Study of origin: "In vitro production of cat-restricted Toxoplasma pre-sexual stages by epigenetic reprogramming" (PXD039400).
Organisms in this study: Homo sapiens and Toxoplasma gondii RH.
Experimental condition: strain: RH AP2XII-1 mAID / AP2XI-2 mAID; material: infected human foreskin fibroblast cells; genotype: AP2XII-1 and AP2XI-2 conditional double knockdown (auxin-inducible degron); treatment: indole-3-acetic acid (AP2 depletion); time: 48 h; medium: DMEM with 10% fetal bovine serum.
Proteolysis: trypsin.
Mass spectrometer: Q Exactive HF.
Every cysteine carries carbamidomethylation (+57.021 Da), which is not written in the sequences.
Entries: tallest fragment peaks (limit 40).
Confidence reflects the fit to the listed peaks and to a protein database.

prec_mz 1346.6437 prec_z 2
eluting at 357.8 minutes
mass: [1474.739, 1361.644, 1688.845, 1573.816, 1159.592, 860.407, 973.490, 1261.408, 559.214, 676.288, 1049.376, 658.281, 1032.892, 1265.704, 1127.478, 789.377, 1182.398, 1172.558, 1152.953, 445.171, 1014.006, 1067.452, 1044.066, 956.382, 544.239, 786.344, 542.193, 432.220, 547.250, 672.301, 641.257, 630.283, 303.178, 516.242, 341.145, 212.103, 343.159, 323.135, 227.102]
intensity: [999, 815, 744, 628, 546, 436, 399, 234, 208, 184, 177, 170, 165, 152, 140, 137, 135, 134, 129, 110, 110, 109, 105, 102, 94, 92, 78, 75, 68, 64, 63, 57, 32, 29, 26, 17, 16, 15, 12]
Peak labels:
212.103  b2
227.102  int. PE
303.178  y2
323.135  b3-H2O
341.145  b3
432.220  y3
445.171  int. PEW[Dioxidation]
542.193  b4-NH3
544.239  int. PEW[Dioxidation]V
547.250  y4
559.214  b4
641.257  b5-NH3
658.281  b5
672.301  int. PEW[Dioxidation]VQ
676.288  y5
786.344  b6
789.377  y6
860.407  y7
973.490  y8
1159.592  y10
1361.644  y12
1474.739  y13
1573.816  y14
1688.845  y15
Sequence: NPEW[Dioxidation]VQAFDVISDSVIAIEDEQR
Assignment confidence: very likely
Runners-up: none
Modifications: dioxidation on W4; Mass error: +2.4 ppm; Cleavages seen: 17 of 22; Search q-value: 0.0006; From protein: Cytochrome p450 superfamily protein (BN1205_100900, A0A125YN28); Residues: 155-177; Measured neutral mass: 2691.273 Da; Stretches of unproven order: N1-P2, A7-F8, S12-D13, S14-V15, Q22-R23